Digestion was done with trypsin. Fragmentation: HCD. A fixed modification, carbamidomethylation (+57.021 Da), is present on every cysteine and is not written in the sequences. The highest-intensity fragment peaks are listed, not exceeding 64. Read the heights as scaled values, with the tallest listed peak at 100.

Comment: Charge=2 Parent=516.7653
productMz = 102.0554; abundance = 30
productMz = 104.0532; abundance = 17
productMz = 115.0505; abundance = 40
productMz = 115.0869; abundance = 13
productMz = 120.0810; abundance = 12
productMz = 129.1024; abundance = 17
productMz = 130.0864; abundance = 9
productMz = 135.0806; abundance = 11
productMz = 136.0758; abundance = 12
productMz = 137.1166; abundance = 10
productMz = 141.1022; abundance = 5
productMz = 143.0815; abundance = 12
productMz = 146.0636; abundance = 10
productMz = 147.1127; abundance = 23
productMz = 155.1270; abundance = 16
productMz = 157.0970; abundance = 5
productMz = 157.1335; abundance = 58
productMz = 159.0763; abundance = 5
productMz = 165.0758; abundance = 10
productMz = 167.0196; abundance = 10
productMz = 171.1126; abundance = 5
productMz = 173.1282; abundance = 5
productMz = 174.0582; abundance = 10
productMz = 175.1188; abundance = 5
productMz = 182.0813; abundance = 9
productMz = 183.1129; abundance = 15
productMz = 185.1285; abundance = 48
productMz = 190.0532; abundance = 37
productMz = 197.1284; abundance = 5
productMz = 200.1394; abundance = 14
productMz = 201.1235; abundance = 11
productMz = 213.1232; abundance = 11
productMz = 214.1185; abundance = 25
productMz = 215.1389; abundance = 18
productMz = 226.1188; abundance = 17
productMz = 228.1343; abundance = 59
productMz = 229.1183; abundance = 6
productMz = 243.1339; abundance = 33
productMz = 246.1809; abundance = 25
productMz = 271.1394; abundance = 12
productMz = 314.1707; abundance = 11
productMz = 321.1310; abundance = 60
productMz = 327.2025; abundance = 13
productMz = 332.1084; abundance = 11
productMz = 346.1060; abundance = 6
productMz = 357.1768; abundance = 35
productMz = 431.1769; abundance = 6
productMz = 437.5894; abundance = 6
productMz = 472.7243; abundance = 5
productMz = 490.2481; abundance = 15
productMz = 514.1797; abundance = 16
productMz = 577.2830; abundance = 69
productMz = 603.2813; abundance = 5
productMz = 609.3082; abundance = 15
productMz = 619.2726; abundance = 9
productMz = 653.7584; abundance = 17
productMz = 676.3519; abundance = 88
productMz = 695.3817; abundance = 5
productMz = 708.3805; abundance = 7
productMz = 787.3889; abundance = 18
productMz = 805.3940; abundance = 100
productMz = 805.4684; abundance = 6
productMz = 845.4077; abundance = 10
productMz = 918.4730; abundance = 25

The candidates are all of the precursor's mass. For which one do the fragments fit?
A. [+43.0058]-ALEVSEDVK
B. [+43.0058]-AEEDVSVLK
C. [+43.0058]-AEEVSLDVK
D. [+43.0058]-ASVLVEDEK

Option A, [+43.0058]-ALEVSEDVK. b and y ion matches: 10 for A, 3 for B, 4 for C and 3 for D.

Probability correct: 0.99
Matched peaks: y1 at 147.1127 | y2 at 246.1809 | y4 at 490.2481 | y5 at 577.2830 | y6 at 676.3519 | y7 at 805.3940 | y8 at 918.4730 | b1 at 115.0505 | b2 at 228.1343 | b3 at 357.1768 | y1-H2O at 129.1024 | y1-NH3 at 130.0864 | y7-H2O at 787.3889 | a2 at 200.1394 | internal-EV-CO at 201.1235 | internal-LE-CO at 215.1389 | internal-EV at 229.1183 | internal-LE at 243.1339 | internal-SED at 332.1084 | internal-VSED at 431.1769 | imm E at 102.0554